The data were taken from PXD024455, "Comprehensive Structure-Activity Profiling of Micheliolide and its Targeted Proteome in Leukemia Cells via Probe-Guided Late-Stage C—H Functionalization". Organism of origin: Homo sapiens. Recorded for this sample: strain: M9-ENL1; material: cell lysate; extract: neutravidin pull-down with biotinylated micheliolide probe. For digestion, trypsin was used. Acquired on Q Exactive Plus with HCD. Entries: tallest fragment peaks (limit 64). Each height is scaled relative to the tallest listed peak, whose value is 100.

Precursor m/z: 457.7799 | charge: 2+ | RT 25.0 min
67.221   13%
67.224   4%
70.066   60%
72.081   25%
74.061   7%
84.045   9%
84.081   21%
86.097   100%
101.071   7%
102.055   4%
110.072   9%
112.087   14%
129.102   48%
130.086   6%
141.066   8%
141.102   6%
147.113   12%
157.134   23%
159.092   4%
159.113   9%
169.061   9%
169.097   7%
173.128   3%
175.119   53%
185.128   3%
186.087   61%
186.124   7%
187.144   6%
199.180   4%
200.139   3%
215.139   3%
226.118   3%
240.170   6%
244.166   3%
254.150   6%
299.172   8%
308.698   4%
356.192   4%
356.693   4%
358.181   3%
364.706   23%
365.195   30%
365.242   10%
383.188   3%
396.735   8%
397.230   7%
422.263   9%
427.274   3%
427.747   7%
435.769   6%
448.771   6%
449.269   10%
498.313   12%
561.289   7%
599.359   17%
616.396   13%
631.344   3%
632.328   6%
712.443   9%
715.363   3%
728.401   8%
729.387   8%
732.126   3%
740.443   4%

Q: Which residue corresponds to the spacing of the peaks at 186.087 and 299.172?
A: The two peaks differ by 113.085; this matches leucine or isoleucine (L/I), residue mass 113.084.

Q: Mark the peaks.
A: y1 (175.119); y5 (616.396); y5++ (308.698); y6++ (365.242); y7++ (422.263); b2 (186.087); b3 (299.172); b7 (740.443); y3-NH3 (427.274); y4-NH3 (498.313); y5-NH3 (599.359); y6-NH3 (712.443); b2-NH3 (169.061); b4-NH3 (383.188); prec-H2O++ (448.771); prec-NH3++ (449.269); internal AI-CO (157.134); internal AI (185.128); internal IT-CO (187.144); internal IT (215.139); immonium T (74.061); immonium L/I (86.097); immonium R-NH3 (112.087)

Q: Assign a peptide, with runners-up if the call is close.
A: ANITAIRR - probable

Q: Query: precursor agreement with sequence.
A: From the calculated m/z, 457.7802, an error of -0.5 ppm follows.

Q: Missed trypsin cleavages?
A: The enzyme failed to cut after R7, giving a count of 1.